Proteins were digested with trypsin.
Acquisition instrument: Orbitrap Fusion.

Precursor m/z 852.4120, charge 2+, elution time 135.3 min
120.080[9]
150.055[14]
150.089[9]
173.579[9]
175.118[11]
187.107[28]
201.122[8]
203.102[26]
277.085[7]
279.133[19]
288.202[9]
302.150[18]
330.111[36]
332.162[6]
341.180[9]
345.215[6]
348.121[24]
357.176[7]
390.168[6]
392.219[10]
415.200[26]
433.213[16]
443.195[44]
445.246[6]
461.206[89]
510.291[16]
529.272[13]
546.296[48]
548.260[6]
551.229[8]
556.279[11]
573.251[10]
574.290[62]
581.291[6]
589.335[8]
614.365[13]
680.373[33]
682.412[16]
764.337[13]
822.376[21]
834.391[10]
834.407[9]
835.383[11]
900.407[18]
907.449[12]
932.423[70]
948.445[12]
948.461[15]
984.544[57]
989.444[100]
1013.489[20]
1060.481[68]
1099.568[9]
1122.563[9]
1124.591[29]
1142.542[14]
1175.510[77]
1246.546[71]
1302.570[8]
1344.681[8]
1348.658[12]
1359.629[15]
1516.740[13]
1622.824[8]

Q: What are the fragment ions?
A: 989.44 (y9), 1175.51 (y11), 1246.55 (y12), 932.42 (y8), 1060.48 (y10), 187.11 (b2), 1359.63 (y13), 764.34 (y6), 175.12 (y1), 548.26 (y4)

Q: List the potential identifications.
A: VSGTLADAGPASENQMR [90%]